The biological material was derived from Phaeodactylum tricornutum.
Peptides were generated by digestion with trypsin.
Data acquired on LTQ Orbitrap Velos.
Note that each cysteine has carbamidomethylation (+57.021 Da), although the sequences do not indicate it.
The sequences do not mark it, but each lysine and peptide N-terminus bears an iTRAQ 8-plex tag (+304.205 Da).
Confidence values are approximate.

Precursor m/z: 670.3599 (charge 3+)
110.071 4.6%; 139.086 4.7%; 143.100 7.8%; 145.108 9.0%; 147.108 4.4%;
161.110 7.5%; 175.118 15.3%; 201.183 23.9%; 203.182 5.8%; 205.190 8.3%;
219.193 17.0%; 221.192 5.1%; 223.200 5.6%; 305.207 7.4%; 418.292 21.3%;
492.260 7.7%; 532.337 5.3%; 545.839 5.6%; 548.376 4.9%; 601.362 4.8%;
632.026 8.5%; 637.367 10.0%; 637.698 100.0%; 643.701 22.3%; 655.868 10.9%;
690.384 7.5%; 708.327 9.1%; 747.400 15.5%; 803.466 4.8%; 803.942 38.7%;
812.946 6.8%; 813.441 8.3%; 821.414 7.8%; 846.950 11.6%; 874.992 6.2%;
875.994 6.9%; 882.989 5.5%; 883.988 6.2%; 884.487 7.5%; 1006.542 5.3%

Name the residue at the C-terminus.
R, arginine.

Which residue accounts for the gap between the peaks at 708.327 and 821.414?
The gap amounts to 113.087; the matching residue is leucine or isoleucine (L/I) at residue mass 113.084.

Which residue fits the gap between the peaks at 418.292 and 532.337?
The gap is 114.045, which matches asparagine (N), residue mass 114.043.

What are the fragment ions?
175.12 y1, 492.26 y4, 708.33 y6, 821.41 y7, 655.87 y9++, 418.29 b1, 532.34 b2, 690.38 y10-H3PO4++, 747.40 y11-H3PO4++, 601.36 b3-H3PO4, 545.84 b5-H3PO4++, 803.47 b10-H3PO4++, 637.70 precursor-H3PO4+++

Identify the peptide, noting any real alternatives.
#1 INS(+79.97)GKLSEVSMR (99%)

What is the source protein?
Uncharacterized protein (PTTT1_LOCUS38541, A0A8J9X7Q2), residues 117 to 128.